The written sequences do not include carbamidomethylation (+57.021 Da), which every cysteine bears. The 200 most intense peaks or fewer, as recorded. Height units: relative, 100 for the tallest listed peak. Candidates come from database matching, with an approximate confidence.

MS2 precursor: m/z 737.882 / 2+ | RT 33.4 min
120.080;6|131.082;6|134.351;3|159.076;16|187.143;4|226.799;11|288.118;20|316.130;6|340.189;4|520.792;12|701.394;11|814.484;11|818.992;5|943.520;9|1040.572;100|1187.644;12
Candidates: {"SAEFPELANELVR": 0.99}
Elemental formula: C65H103N17O22; Calculated monoisotopic mass: 1473.7464 Da; Matched intensity: 88%; Bonds covered: 6 of 12; Precursor neutral mass: 1473.749 Da; Cleavage: one end was not made by the enzyme; Stretches of unproven order: S1-A2, A8-R13
Matched peaks: 120.080: imm(F), 131.082: a2, 159.076: b2, 288.118: b3, 340.189: internal PEL, 520.792: y9^2+, 701.394: y6, 814.484: y7, 943.520: y8, 1040.572: y9, 1187.644: y10

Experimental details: Protease for the digest: trypsin. Acquisition was done on Orbitrap Exploris 240.